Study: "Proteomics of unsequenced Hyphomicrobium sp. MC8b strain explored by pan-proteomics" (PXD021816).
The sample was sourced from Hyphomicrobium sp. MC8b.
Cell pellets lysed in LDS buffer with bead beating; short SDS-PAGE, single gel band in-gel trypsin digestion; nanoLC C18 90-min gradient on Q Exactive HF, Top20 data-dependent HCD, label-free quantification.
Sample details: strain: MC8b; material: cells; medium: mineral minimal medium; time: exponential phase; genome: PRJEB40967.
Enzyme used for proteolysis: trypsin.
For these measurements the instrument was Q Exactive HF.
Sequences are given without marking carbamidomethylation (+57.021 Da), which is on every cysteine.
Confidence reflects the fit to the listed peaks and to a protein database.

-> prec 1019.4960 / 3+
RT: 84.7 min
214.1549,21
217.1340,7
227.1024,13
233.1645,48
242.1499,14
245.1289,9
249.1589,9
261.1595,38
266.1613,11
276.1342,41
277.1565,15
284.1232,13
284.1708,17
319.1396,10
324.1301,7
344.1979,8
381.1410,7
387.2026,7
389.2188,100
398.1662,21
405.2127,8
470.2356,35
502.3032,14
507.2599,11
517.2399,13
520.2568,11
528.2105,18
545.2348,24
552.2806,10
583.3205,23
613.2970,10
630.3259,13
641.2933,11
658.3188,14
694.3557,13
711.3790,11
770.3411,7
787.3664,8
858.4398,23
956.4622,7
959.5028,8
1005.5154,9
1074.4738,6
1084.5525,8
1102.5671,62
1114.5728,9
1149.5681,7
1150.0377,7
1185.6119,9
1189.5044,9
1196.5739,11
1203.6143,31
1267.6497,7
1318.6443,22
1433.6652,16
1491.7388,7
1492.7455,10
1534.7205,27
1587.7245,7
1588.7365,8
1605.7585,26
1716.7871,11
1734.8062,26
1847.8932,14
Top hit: LFQIYPEGNFIEATDDTPFFQIGEHK
Confidence: firm
Molecular formula: C143H202N32O43; Precursor error: +1.9 ppm; Share of listed intensity explained: 80%; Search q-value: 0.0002; Source protein: Putative proteasome-type protease (SAMN04488557_3095, A0A1I7NRR3)
Matched peaks:
- internal QI-CO, 214.1549
- internal PF-CO, 217.1340
- internal PE, 227.1024
- a(2), 233.1645
- internal QI, 242.1499
- internal PF, 245.1289
- internal IY-CO, 249.1589
- b(2), 261.1595
- y(2)-H2O, 266.1613
- internal FQ, 276.1342
- internal IY, 277.1565
- internal PEG, 284.1232
- y(2), 284.1708
- internal GNF, 319.1396
- internal GEH, 324.1301
- b(3), 389.2188
- internal PEGN, 398.1662
- internal QIY, 405.2127
- y(4), 470.2356
- b(4), 502.3032
- internal PFFQ, 520.2568
- internal PEGNF, 545.2348
- internal FQIY, 552.2806
- y(5), 583.3205
- internal PEGNFI, 658.3188
- y(6)-NH3, 694.3557
- y(6), 711.3790
- y(7), 858.4398
- y(8), 1005.5154
- y(9)-H2O, 1084.5525
- y(9), 1102.5671
- y(10)-H2O, 1185.6119
- y(10), 1203.6143
- y(11), 1318.6443
- y(12), 1433.6652
- y(13), 1534.7205
- y(14)-NH3, 1588.7365
- y(14), 1605.7585
- y(15)-H2O, 1716.7871
- y(15), 1734.8062
- y(16), 1847.8932